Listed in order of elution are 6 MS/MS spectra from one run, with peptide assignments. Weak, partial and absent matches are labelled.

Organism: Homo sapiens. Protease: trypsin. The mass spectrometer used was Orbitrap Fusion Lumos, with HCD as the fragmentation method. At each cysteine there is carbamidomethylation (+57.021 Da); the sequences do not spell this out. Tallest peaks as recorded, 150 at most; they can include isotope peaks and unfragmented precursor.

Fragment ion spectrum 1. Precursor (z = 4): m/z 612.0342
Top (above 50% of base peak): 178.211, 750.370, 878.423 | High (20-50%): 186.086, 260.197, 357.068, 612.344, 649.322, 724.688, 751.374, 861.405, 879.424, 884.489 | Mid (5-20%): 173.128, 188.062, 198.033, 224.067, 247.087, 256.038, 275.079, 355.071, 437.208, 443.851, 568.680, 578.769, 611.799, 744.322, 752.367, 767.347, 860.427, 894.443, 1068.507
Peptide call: NCGQTVHDEVANK[GG]QTMEELK (90%)
Species: Homo sapiens
Identified fragments: 186.086 = int. GQ; 247.087 = a2; 260.197 = y2; 275.079 = b2; 649.322 = y5; 750.370 = y6; 751.374 = y6 iso1; 860.427 = y7-H2O; 861.405 = y7-NH3; 878.423 = y7; 879.424 = y7 iso1

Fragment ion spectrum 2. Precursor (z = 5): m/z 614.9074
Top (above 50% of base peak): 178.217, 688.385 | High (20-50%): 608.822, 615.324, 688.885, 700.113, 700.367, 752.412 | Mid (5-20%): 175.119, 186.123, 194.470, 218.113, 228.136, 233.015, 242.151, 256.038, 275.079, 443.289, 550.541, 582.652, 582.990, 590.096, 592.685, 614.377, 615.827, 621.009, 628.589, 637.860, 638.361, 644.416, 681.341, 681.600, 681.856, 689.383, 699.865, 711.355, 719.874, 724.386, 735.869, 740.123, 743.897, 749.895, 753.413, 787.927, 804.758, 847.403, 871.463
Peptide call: NCGQTVHDEVANK[GG]QTMEELKDLLKR (90%)
Species: Homo sapiens
Identified fragments: 175.119 = y1; 275.079 = b2; 443.289 = y7++; 582.652 = y13+++; 582.990 = y13+++ iso1; 637.860 = y10++; 638.361 = y10++ iso1; 644.416 = y5; 688.385 = y11++; 688.885 = y11++ iso1; 689.383 = y11++ iso2; 743.897 = y12-NH3++; 752.412 = y12++

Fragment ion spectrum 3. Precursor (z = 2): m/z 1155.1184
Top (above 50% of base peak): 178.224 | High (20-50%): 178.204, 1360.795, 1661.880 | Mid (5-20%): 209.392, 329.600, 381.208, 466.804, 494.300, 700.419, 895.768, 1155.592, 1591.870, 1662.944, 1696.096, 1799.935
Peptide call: VIQCFAETGQVQK[GG]IVLYAK (60%); else something else (40%)
Identified fragments: 381.208 = y3; 494.300 = y4; 1360.795 = y11

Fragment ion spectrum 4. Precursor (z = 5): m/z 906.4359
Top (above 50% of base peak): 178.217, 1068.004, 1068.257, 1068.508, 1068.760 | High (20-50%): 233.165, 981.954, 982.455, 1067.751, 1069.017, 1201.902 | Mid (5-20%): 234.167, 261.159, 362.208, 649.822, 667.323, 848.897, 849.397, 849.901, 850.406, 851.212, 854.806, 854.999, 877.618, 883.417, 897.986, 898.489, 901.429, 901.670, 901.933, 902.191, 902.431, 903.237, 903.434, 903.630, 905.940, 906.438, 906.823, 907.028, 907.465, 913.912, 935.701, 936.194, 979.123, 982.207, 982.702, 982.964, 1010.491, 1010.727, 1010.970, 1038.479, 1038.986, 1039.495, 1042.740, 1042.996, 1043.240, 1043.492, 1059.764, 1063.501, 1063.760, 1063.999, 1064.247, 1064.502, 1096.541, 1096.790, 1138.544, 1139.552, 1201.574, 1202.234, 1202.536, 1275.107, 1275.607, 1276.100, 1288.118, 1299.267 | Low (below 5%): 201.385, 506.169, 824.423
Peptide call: FITEIWHPNVDK[GG]NGDVCISILHEPGEDKYGYEKPEER (90%)
Species: Homo sapiens
Identified fragments: 233.165 = a2; 234.167 = a2 iso1; 261.159 = b2; 362.208 = b3; 649.822 = y10++; 848.897 = y14++; 849.397 = y14++ iso1; 849.901 = y14++ iso2; 850.406 = y14++ iso3; 883.417 = y22+++; 906.438 = parent^5; 981.954 = y16++; 982.455 = y16++ iso1; 982.964 = y16++ iso2; 1038.479 = y17++; 1038.986 = y17++ iso1; 1039.495 = y17++ iso2; 1138.544 = y19++; 1275.107 = y21++; 1275.607 = y21++ iso1; 1276.100 = y21++ iso2

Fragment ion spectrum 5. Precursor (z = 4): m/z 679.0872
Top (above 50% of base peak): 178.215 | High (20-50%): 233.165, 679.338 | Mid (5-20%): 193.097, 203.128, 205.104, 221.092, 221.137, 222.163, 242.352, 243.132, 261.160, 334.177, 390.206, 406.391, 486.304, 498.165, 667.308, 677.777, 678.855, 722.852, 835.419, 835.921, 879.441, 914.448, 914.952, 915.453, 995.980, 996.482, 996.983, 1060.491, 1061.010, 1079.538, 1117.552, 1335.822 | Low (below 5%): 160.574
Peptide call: GYIFLEYASPAHAVDAVK[GG]NADGYK (85%); else something else (15%)
Species: Homo sapiens
Identified fragments: 193.097 = a2; 221.092 = b2; 334.177 = b3; 667.308 = y6; 835.419 = y15++; 835.921 = y15++ iso1; 914.448 = y17++; 914.952 = y17++ iso1; 915.453 = y17++ iso2; 995.980 = y18++; 996.482 = y18++ iso1; 996.983 = y18++ iso2; 1060.491 = y19++; 1079.538 = y9

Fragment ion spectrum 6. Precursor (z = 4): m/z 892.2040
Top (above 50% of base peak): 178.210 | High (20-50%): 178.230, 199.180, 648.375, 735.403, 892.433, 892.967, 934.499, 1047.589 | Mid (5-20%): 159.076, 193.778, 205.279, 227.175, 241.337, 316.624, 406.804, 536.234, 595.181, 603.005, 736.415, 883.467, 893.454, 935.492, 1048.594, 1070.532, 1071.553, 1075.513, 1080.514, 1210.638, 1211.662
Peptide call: IISAASEGGANVFTVSYFK[GG]NNAYLAQSPQLYK (60%); else something else (40%)
Identified fragments: 199.180 = a2; 227.175 = b2; 648.375 = y5; 735.403 = y6; 934.499 = y8; 1047.589 = y9; 1048.594 = y9 iso1; 1070.532 = b12; 1210.638 = y10